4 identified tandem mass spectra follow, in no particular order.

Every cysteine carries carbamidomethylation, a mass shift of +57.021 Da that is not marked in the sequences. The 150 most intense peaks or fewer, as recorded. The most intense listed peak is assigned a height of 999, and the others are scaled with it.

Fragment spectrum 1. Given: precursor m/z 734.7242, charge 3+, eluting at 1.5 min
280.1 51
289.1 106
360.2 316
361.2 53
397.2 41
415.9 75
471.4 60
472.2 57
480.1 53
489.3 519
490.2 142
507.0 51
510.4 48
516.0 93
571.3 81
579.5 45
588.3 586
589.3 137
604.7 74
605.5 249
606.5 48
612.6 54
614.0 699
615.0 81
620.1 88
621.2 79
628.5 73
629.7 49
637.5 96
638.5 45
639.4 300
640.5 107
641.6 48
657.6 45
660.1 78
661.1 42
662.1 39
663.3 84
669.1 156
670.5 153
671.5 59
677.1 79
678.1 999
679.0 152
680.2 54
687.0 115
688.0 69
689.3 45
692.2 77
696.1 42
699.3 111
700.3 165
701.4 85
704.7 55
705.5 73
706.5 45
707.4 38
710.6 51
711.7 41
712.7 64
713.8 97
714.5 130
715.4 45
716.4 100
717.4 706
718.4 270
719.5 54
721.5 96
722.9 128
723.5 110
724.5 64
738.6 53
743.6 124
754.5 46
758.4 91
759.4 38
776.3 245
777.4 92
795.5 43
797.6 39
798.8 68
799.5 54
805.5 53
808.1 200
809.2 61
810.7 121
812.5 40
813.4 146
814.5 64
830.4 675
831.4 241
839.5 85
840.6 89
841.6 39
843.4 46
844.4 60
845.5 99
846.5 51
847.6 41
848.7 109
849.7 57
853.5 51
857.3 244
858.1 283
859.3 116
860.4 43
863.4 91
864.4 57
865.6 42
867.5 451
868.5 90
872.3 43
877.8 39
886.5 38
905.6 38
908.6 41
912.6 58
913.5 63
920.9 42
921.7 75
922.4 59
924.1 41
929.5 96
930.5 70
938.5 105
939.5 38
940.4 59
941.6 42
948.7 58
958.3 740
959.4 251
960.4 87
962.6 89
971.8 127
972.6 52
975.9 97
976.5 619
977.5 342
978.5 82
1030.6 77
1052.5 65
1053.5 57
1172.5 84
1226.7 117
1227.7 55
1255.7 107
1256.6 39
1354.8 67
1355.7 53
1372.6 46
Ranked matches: {"IFTEEGVSIPVTVIEVEANR": "high"}
Mass error: -3.3 ppm; Explained intensity: 53%; Neutral mass: 2201.151 Da
Identified fragments:
y(2): 289.1
y(3): 360.2
y(4): 489.3
y(5): 588.3
y(6): 717.4
y(7): 830.4
y(8): 929.5
y(9): 1030.6
y(9)²⁺: 516.0
y(11): 1226.7
y(11)²⁺: 614.0
y(12)²⁺: 670.5
y(13)²⁺: 713.8
y(18)²⁺: 971.8
b(7): 776.3
b(8): 863.4
b(9): 976.5
b(11): 1172.5
b(12)²⁺: 637.5
b(13)²⁺: 687.0
b(14)²⁺: 743.6
b(15)²⁺: 808.1
y(6)-H2O: 699.3
y(6)-NH3: 700.3
y(7)-NH3: 813.4
y(18)-H2O²⁺: 962.6
b(7)-H2O: 758.4
b(8)-H2O: 845.5
b(12)-H2O: 1255.7
b(13)-H2O: 1354.8
b(13)-H2O²⁺: 678.1
b(16)-H2O²⁺: 848.7
y(3) isotope: 361.2
y(4) isotope: 490.2
y(5) isotope: 589.3
y(6)-NH3 isotope: 701.4
y(6) isotope: 718.4
b(7)-H2O isotope: 759.4
b(7) isotope: 777.4
y(7)-NH3 isotope: 814.5
y(7) isotope: 831.4
b(8)-H2O isotope: 846.5
b(8) isotope: 864.4
y(8) isotope: 930.5
b(9) isotope: 977.5
y(11) isotope: 1227.7
b(12)-H2O isotope: 1256.6
b(13)-H2O isotope: 1355.7

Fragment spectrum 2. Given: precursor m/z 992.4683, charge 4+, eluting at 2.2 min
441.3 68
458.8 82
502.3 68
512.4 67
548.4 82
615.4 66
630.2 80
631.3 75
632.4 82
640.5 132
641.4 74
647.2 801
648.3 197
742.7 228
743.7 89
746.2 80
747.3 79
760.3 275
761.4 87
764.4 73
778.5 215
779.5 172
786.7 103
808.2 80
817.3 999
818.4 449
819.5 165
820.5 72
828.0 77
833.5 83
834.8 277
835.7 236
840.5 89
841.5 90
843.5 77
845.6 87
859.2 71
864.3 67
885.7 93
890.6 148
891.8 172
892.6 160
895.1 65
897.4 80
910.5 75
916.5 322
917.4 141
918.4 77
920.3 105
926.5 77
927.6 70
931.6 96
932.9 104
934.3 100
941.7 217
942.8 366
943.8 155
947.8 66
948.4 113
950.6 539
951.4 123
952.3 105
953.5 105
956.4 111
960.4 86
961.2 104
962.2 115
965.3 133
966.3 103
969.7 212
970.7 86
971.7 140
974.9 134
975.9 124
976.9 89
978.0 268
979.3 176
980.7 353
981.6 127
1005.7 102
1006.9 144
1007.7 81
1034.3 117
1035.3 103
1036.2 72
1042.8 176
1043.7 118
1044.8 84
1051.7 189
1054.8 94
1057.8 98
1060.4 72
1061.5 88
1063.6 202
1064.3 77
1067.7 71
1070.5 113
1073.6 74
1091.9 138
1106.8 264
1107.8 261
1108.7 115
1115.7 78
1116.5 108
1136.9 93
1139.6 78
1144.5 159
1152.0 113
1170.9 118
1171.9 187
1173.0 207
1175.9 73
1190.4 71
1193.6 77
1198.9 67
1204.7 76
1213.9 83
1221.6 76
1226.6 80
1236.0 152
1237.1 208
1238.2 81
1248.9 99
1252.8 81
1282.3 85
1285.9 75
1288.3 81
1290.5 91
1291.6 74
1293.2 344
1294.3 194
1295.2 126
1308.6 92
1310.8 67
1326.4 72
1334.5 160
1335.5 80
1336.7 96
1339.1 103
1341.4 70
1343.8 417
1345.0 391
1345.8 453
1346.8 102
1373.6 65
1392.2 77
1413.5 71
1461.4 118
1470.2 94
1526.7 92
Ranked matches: {"AQQLAQSIEEQDDDTNLIAFAM[Oxidation]NLFDIVGINQDDR": "fairly high"}
Mass error: -3.7 ppm; Explained intensity: 24%; Neutral mass: 3965.844 Da
Identified fragments:
y(5): 647.2
y(6): 760.3
y(7): 817.3
y(8): 916.5
y(10): 1144.5
y(16)²⁺: 942.8
y(17)²⁺: 978.0
b(4): 441.3
b(8): 840.5
b(11): 1226.6
b(17)²⁺: 950.6
b(18)²⁺: 1006.9
b(23)²⁺: 1282.3
y(5)-NH3: 630.2
y(5) isotope: 648.3
y(6) isotope: 761.4
y(7) isotope: 818.4
y(8) isotope: 917.4

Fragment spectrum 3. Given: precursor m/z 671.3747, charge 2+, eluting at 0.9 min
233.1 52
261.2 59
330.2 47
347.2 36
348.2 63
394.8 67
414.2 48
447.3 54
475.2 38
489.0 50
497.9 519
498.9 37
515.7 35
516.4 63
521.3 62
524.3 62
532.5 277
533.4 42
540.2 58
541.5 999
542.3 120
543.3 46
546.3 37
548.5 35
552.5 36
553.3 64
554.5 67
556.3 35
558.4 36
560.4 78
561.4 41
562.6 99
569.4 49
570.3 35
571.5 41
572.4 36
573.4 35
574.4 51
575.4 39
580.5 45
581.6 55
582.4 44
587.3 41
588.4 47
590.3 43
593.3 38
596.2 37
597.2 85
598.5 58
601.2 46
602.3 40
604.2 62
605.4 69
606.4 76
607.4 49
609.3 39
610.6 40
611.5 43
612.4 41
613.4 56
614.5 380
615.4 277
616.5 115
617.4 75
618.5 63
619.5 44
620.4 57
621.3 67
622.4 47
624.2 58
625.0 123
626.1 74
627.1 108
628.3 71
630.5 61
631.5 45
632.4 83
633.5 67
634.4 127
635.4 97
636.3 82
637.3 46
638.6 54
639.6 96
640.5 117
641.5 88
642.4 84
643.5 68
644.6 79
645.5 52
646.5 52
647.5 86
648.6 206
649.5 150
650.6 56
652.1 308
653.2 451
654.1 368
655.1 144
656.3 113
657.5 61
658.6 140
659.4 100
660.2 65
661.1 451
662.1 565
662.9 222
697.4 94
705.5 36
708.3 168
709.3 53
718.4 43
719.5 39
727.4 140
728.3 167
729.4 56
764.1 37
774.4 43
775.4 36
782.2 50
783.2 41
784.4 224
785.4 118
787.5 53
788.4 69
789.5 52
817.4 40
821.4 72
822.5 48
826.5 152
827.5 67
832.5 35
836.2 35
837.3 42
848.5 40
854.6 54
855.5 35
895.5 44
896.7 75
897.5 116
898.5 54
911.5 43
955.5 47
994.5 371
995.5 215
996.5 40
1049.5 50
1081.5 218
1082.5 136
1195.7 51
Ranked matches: {"IFSPISHLNSVK": "high"}
Mass error: -7.7 ppm; Explained intensity: 28%; Neutral mass: 1340.735 Da
Identified fragments:
y(4): 447.3
y(5): 560.4
y(6): 697.4
y(7): 784.4
y(8): 897.5
y(9): 994.5
y(9)²⁺: 497.9
y(10): 1081.5
y(10)²⁺: 541.5
b(2): 261.2
b(3): 348.2
b(5): 558.4
b(8): 895.5
b(11): 1195.7
b(3)-H2O: 330.2
b(5)-H2O: 540.2
a(2): 233.1
precursor-H2O²⁺: 662.1
y(7) isotope: 785.4
y(8) isotope: 898.5
y(9) isotope: 995.5
y(10) isotope: 1082.5

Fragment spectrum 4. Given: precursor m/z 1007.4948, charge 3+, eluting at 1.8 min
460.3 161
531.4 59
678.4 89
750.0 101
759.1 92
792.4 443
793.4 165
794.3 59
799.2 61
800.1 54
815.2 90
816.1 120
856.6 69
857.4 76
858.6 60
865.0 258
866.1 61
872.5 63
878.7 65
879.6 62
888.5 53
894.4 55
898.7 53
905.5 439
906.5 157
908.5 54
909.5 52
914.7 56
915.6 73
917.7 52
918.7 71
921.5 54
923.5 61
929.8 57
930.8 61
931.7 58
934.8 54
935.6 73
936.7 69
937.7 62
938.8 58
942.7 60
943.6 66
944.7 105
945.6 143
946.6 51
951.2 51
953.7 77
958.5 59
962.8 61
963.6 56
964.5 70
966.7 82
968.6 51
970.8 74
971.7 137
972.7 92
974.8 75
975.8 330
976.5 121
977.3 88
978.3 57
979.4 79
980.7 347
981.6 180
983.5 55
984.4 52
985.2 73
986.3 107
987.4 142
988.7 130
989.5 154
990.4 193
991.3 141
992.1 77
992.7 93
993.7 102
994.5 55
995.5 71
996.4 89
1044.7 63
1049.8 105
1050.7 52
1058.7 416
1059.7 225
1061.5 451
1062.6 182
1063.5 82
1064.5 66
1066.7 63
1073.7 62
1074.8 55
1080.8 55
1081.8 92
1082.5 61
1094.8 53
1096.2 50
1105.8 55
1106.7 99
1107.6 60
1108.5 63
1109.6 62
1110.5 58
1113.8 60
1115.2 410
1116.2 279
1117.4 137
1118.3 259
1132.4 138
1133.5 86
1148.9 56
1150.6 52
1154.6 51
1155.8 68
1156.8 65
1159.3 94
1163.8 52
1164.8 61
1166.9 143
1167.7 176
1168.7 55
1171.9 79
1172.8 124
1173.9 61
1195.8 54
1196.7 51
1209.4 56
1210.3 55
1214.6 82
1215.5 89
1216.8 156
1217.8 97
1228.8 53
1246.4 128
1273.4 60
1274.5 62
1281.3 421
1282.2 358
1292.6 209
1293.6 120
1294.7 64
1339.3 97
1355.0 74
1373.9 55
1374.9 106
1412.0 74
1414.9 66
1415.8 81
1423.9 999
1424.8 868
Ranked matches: {"MPALMAGHSLGEYSALVCAGVINFADAVR": "fairly high"}
Mass error: -3.1 ppm; Explained intensity: 32%; Neutral mass: 3019.463 Da
Identified fragments:
y(4): 460.3
y(6): 678.4
y(7): 792.4
y(8): 905.5
y(10): 1061.5
y(12): 1292.6
y(21)²⁺: 1106.7
b(15)²⁺: 759.1
b(17)²⁺: 865.0
b(19)²⁺: 980.7
b(21)²⁺: 1058.7
b(22)²⁺: 1115.2
b(25)²⁺: 1281.3
b(28)²⁺: 1423.9
b(15)-H2O²⁺: 750.0
y(7) isotope: 793.4
y(8) isotope: 906.5
y(10) isotope: 1062.6
y(12) isotope: 1293.6

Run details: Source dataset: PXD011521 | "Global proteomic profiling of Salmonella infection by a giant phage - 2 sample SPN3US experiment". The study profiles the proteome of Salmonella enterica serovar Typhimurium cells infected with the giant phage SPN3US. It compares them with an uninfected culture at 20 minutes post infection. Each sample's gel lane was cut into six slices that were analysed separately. Enzyme used for proteolysis: trypsin. The peptides were measured on LTQ Orbitrap Velos. Expect fragment mass errors of up to 0.5 m/z.